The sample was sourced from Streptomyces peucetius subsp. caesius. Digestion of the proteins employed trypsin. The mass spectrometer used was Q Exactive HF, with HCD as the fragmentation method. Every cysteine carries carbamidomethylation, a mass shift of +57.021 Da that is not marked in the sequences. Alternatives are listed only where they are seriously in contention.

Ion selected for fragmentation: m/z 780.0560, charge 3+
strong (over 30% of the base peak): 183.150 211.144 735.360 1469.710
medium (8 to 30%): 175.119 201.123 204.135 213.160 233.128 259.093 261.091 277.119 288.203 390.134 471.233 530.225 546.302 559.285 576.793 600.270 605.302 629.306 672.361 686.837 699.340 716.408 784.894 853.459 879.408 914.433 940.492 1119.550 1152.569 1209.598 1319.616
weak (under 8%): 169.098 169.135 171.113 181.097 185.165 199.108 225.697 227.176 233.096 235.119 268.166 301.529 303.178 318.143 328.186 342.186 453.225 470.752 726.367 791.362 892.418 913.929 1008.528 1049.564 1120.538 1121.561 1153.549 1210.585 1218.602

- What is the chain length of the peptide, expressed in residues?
  The peptide is 22 residues long.

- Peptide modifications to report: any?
  Negative.

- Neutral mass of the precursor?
  It comes to 2337.146 Da, via (m/z − 1.00728) × 3.

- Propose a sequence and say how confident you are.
  AVPLMEEVPYGPDSHGISGVQR
Chance of being right: 99%
Other contenders: nothing close

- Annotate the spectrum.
  175.119: y1 | 303.178: y2 | 546.302: y5 | 716.408: y7 | 853.459: y8 | 940.492: y9 | 470.752: y9^2 | 1152.569: y11 | 576.793: y11^2 | 1209.598: y12 | 605.302: y12^2 | 686.837: y13^2 | 1469.710: y14 | 735.360: y14^2 | 784.894: y15^2 | 913.929: y17^2 | 171.113: b2 | 268.166: b3 | 318.143: PYG internal | 342.186: PLM internal | 390.134: MEE internal | 530.225: PYGPD internal | 600.270: PLMEE internal | 699.340: PLMEEV internal | 914.433: y17^2 iso1